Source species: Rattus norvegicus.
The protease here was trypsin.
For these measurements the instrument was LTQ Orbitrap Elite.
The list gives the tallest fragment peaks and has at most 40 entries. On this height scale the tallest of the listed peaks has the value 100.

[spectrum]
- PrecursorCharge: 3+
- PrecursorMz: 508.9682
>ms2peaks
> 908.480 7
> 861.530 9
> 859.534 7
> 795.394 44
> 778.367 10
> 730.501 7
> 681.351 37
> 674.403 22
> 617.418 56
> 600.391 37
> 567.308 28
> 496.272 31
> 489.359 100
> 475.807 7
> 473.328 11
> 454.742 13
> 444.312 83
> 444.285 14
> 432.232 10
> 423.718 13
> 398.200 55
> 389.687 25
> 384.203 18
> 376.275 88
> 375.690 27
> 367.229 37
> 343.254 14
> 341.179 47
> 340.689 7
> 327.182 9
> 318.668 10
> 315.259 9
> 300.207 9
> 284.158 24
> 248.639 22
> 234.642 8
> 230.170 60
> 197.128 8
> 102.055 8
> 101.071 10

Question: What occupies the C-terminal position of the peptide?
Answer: K, that is, lysine.

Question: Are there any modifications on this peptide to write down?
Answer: Yes, the following: a TMT 6/10/11-plex tag on the N-terminus and a TMT 6/10/11-plex tag on K9.

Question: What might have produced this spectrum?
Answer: {"[+229.1629]-HEANNLQLK[+229.1629]": "confident, 99%"}

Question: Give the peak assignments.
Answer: {"376.275": "y1", "489.359": "y2", "617.418": "y3", "730.501": "y4", "367.229": "b1", "496.272": "b2", "248.639": "b2++", "567.308": "b3", "284.158": "b3++", "681.351": "b4", "341.179": "b4++", "795.394": "b5", "398.200": "b5++", "908.480": "b6", "454.742": "b6++", "600.391": "y3-NH3", "778.367": "b5-NH3", "389.687": "b5-NH3++", "101.071": "immonium Q", "102.055": "immonium E", "230.170": "whole tag"}

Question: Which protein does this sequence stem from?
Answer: Stress-induced-phosphoprotein 1 (Stip1, O35814), residues 101 to 109.